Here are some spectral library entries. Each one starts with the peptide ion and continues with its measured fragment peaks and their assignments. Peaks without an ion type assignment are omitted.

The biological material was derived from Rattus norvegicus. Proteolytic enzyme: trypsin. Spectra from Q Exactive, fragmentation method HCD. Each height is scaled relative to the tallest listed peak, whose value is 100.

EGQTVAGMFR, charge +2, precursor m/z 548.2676
'158.093': 5 "y1-NH3"
'159.077': 6 "a2"
'169.061': 10 "b2-H2O"
'175.120': 19 "y1"
'297.120': 16 "b3-H2O"
'305.162': 9 "y2-NH3"
'315.131': 5 "b3"
'322.189': 5 "y2"
'398.167': 14 "b4-H2O"
'446.228': 5 "y8-H2O++"
'510.250': 32 "y4"
'564.261': 5 "y5-NH3"
'581.287': 100 "y5"
'680.356': 26 "y6"
'781.403': 32 "y7"
'891.454': 6 "y8-H2O"
Estimated confidence: 99%

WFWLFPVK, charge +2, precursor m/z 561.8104
'147.112': 29 "y1"
'159.091': 62 "imm. W"
'169.133': 14 "internal-PV-CO"
'197.128': 15 "internal-PV"
'217.133': 2 "internal-FP-CO"
'245.129': 3 "internal-FP"
'246.181': 11 "y2"
'272.176': 11 "internal-WL-CO"
'300.169': 9 "internal-WL"
'306.159': 37 "a2"
'325.224': 2 "y3-H2O"
'334.154': 23 "b2"
'343.234': 100 "y3"
'344.196': 5 "internal-FPV"
'472.287': 7 "y4-H2O"
'490.303': 32 "y4"
'603.384': 21 "y5"
'789.461': 30 "y6"
'936.534': 15 "y7"
Estimated confidence: 99%

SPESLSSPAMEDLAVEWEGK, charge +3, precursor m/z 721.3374
'147.113': 27 "y1"
'157.097': 25 "a2"
'157.133': 42 "internal-LA-CO"
'159.091': 100 "imm. W"
'171.113': 34 "internal-AV"
'185.092': 18 "b2"
'185.128': 41 "internal-LA"
'201.123': 62 "internal-SL"
'204.134': 42 "y2"
'227.103': 21 "internal-PE"
'229.117': 36 "internal-DL"
'314.135': 19 "b3"
'315.166': 25 "y3-H2O"
'333.177': 27 "y3"
'376.116': 17 "internal-MED"
'496.244': 23 "b5-H2O"
'519.256': 44 "y4"
'544.203': 32 "internal-PAMED"
'583.272': 36 "b6-H2O"
'601.280': 18 "b6"
'630.285': 22 "y5-H2O"
'648.297': 59 "y5"
'670.303': 31 "b7-H2O"
'688.312': 26 "b7"
'747.365': 77 "y6"
'818.405': 85 "y7"
'838.394': 18 "b9-H2O"
'856.404': 70 "b9"
'987.432': 35 "b10"
'1046.515': 27 "y9"
'1175.559': 18 "y10"
'1231.510': 43 "b12"
Estimated confidence: 99%